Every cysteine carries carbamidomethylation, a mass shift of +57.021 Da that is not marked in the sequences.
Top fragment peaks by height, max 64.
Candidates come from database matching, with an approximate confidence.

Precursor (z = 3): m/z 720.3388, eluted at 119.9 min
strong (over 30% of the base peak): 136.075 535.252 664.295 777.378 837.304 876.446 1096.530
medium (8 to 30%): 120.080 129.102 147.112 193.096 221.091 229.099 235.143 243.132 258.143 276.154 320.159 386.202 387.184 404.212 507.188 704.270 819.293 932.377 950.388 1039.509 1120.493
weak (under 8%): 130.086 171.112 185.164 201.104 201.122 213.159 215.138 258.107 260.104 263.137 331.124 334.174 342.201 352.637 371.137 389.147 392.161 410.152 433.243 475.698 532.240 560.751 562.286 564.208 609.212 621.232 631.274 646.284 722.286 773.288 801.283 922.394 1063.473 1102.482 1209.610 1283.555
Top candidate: PMYDGGTDIIGYVLEMQEK
Match confidence: 99%
Mods: none; Error: -0.8 ppm; Species: Mus musculus
Fragment annotation: y1 at 147.112, y2 at 276.154, y3 at 404.212, y4 at 535.252, y5 at 664.295, y6 at 777.378, y7 at 876.446, y8 at 1039.509, y9 at 1096.530, y10 at 1209.610, b2 at 229.099, b3 at 392.161, b4 at 507.188, b5 at 564.208, b6 at 621.232, b8 at 837.304, b9 at 950.388, b10 at 1063.473, b11 at 1120.493, b12 at 1283.555, y1-H2O at 129.102, y1-NH3 at 130.086, y2-H2O at 258.143, y3-H2O at 386.202, y3-NH3 at 387.184, y5-H2O at 646.284, b7-H2O at 704.270, b8-H2O at 819.293, b9-H2O at 932.377, b11-H2O at 1102.482, a2 at 201.104, a9 at 922.394, internal-IG at 171.112, internal-VL-CO at 185.164, internal-GY-CO at 193.096, internal-VL at 213.159, internal-LE-CO at 215.138, internal-GY at 221.091, internal-YV-CO at 235.143, internal-LE at 243.132, internal-QE at 258.107, internal-MQ at 260.104, internal-YV at 263.137, internal-GYV at 320.159, internal-DGGT at 331.124, internal-IGY at 334.174, internal-DII at 342.201, internal-EMQ-H2O at 371.137, internal-EMQ at 389.147, internal-IGYV at 433.243, Y immonium at 136.075

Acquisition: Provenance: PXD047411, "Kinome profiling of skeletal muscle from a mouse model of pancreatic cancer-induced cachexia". The sample was obtained from Mus musculus. Conditions of this sample: strain: C57BL/6J; material: quadriceps muscle; extract: multiplexed kinase inhibitor bead enrichment. Protein digestion was performed with trypsin. Note that the data were acquired on Q Exactive HF with HCD fragmentation.